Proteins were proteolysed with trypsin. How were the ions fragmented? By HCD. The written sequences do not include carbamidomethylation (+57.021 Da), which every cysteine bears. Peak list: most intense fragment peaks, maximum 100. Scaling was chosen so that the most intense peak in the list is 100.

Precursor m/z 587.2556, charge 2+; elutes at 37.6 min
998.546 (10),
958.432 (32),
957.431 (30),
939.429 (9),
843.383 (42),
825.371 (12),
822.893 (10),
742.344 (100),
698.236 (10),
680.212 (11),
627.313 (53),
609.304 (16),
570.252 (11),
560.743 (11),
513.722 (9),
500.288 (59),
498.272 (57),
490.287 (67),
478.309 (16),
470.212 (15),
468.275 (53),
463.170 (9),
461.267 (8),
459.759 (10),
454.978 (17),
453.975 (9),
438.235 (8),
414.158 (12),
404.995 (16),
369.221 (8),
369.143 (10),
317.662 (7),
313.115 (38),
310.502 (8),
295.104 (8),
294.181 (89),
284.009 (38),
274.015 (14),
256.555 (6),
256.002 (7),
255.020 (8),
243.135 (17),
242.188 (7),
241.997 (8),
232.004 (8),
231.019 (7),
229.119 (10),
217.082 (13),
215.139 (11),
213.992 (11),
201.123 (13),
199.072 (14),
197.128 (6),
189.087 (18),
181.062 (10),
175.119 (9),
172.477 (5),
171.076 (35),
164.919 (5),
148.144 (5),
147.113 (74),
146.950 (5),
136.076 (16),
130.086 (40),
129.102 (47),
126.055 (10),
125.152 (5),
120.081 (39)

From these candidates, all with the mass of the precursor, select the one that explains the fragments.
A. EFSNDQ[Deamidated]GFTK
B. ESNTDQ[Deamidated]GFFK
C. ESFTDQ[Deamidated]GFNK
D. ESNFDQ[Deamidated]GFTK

It's B: ESNTDQ[Deamidated]GFFK. The number of matched b and y ions is 1 for A, 8 for B, 3 for C and 4 for D.

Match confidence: 99%
Fragment assignments: 120.081 [F immonium], 129.102 [y1-H2O], 130.086 [y1-NH3], 147.113 [y1], 189.087 [a2], 199.072 [b2-H2O], 217.082 [b2], 294.181 [y2], 313.115 [b3-H2O], 414.158 [b4-H2O], 470.212 [y8-H2O++], 498.272 [y4], 627.313 [y5], 742.344 [y6], 825.371 [y7-H2O], 843.383 [y7], 939.429 [y8-H2O], 957.431 [y8], 958.432 [y8 13C]